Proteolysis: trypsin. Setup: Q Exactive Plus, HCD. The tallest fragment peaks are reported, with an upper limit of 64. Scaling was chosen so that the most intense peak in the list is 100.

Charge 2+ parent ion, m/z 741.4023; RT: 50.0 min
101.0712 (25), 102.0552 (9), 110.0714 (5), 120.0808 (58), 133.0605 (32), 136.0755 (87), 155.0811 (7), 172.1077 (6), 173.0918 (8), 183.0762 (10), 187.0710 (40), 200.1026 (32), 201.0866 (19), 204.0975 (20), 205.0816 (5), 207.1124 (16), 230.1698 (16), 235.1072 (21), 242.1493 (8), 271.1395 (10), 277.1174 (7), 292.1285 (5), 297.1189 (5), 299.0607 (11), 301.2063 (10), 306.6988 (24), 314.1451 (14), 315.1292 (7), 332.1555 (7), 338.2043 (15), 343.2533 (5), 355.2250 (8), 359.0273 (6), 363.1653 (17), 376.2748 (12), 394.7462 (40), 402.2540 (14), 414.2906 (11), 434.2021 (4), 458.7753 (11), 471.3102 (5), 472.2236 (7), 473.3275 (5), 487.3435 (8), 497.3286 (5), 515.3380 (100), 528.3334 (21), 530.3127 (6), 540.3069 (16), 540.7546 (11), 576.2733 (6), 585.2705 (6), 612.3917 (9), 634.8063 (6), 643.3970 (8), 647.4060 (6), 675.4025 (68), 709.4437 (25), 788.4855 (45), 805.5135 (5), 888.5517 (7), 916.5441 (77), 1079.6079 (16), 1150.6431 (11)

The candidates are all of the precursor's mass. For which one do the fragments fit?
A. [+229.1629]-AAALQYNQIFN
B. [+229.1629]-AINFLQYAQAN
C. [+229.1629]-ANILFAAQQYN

Answer: B ([+229.1629]-AINFLQYAQAN). Number of matched b and y ions: 2 for A, 11 for B and 4 for C.

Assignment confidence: 99%
Peak assignments:
mz,ion
101.0712,imm Q
120.0808,imm F
133.0605,y1
136.0755,imm Y
172.1077,int. AQ-28
187.0710,y2-17
200.1026,int. AQ
204.0975,y2
207.1124,int. YA-28
230.1698,intact tag
235.1072,int. YA
242.1493,int. LQ
271.1395,int. AQA
292.1285,int. QY
301.2063,b1
314.1451,y3-18
315.1292,y3-17
332.1555,y3
363.1653,int. QYA
414.2906,b2
434.2021,int. YAQA
528.3334,b3
647.4060,a4
675.4025,b4
788.4855,b5
888.5517,a6
916.5441,b6
1079.6079,b7
1150.6431,b8